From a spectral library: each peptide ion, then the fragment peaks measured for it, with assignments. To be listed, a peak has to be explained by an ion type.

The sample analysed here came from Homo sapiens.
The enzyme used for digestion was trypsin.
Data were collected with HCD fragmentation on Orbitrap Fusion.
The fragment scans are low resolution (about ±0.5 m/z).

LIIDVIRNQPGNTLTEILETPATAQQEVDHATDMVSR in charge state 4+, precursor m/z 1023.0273
175.2	8	y1
199.2	18	a2
227.2	16	b2
262.3	5	y2
344.3	8	y3-17
455.3	7	b4
492.4	12	y4
554.5	8	b5
718.2	14	b13^2
779.5	8	y7
844.7	11	y15^2
889.9	11	b16^2
916.6	11	y8
928.8	100	y17^2
979.3	43	y18^2
1043.8	44	y19^2
1065.7	47	b9
1066.7	34	b9 iso1
1100.3	50	y20^2
1130.6	7	y10
1156.8	20	y21^2
1220.8	13	y22^2
1271.9	26	y23^2
1333.8	6	b12
Posterior probability: 0.99

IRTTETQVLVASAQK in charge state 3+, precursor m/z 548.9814
129.1	86	y1-18
147.1	43	y1
258.1	35	y2-17
275.1	33	y2
352.0	24	b6^2
487.3	43	y5-17
504.4	65	y5
601.3	37	b5
603.4	81	y6
716.4	100	y7
717.4	32	y7 iso1
815.4	31	y8
830.4	77	b7
831.4	44	b7 iso1
929.6	42	b8
930.5	22	b8 iso1
1042.8	9	b9
1043.7	7	b9 iso1
1156.6	8	y11-17
Posterior probability: 0.99

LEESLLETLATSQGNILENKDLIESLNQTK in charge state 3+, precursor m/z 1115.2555
215.2	34	a2
243.1	59	b2
248.1	37	y2
372.2	21	b3
441.3	25	b4-18
459.3	32	b4
490.3	16	y4
544.4	22	a5
554.3	23	b5-18
572.3	31	b5
685.4	15	b6
690.4	25	y6
819.5	27	y7
897.5	15	b8-18
932.5	19	y8
1072.8	42	y19^2
1123.3	59	y20^2
1158.8	100	y21^2
1215.0	23	y22^2
1265.9	78	y23^2
1327.7	59	b24^2
1330.0	46	y24^2
1387.0	57	y25^2
1387.7	37	a13
1539.7	15	b28-18^2
Posterior probability: 0.99

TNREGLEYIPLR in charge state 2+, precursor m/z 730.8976
136.1	25	imm(Y)
175.2	100	y1
199.2	20	b2-17
372.3	19	b3
385.3	47	y3
482.4	24	b8^2
498.4	18	y4
501.4	12	b4
661.4	33	y5
722.2	73	prec-18^2
800.4	31	b7
960.6	38	y8
963.5	25	b8
1076.6	43	b9
1077.6	26	b9 iso1
1089.7	30	y9
1090.6	20	y9 iso1
1286.7	21	b11
1287.6	21	b11 iso1
Posterior probability: 0.99

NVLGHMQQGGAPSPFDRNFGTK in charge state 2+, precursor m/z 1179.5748
147.1	18	y1
186.2	18	a2
214.2	52	b2
305.2	19	y3
327.2	23	b3
521.2	57	b5
652.3	50	b6
722.4	51	y6
723.3	27	y6 iso1
780.4	20	b7
837.4	19	y7
919.5	54	y17^2
988.3	56	y18^2
1016.6	46	y19^2
1081.5	38	y9
1093.4	41	b11
1170.9	100	prec-18^2
1265.6	61	y11
1266.6	30	y11 iso1
1336.7	36	y12
1337.6	23	y12 iso1
1450.7	33	y14
1451.7	24	y14 iso1
1561.7	15	y15-17
Posterior probability: 0.99

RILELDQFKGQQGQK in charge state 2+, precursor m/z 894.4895
129.0	19	y1-18 or a1
147.1	9	y1
258.0	8	y2-17
270.3	7	b2
332.2	13	y3
383.1	8	b3
443.2	10	y4-17
460.2	9	y4
512.3	11	b4
588.4	9	y5
645.4	45	y6
646.4	12	y6 iso1
740.4	50	b6
741.5	20	b6 iso1
885.8	100	prec-18^2
1015.6	20	b8
1016.7	15	b8 iso1
1048.6	23	y9
1049.6	12	y9 iso1
1126.7	9	b9-17
1143.7	23	b9
1328.7	11	b11
1456.8	10	b12
Posterior probability: 0.99